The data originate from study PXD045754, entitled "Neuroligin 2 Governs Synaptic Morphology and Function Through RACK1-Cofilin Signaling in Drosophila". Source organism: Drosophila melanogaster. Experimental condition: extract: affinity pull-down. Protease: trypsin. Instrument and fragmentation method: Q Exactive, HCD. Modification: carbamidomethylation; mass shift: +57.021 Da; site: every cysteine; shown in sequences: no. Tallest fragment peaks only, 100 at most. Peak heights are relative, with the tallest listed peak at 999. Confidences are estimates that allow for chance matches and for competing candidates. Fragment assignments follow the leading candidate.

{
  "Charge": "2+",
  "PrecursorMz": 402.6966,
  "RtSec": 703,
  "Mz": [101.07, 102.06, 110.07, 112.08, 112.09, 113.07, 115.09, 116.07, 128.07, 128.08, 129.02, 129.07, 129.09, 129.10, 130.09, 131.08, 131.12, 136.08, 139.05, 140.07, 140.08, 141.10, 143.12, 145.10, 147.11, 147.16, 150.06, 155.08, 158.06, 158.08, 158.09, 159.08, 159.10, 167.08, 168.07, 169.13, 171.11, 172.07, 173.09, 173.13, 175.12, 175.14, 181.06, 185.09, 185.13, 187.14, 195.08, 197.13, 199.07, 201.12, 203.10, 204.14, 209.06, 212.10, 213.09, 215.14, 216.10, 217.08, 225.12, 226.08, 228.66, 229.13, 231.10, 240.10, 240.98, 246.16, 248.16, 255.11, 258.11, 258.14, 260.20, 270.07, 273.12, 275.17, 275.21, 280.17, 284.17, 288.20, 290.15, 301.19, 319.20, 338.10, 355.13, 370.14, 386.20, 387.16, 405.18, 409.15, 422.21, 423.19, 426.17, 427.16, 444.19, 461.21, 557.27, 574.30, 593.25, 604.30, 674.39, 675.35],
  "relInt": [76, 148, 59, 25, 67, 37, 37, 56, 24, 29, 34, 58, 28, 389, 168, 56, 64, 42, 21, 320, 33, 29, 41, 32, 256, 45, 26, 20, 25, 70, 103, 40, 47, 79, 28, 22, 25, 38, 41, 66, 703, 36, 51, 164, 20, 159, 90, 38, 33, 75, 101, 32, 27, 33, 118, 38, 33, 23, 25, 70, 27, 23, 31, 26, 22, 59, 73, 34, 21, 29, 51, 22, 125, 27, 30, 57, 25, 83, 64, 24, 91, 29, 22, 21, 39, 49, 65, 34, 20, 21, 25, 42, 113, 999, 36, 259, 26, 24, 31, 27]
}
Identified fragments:
* 175.12 = y1 +R
* 290.15 = y2 +D
* 461.21 = y4 +GN
* 574.30 = y5 +I
* 675.35 = y6 +T
* 231.10 = b2 +ET
* 158.09 = y1-17
* 273.12 = y2-17
* 387.16 = y3-17
* 444.19 = y4-17
* 557.27 = y5-17
* 213.09 = b2-18
* 102.06 = a1
* 203.10 = a2
* 386.20 = internal TIGN
* 112.09 = imm. R-17
Peptide: ETIGNDR (confidence 0.98)
Chemical formula: C31H53N11O14; Matched intensity: 40%; Bond coverage: 5 of 6; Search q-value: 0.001; Protein: Medium-chain acyl-CoA ligase ACSF2, mitochondrial (Acsf2, Q9VMR6)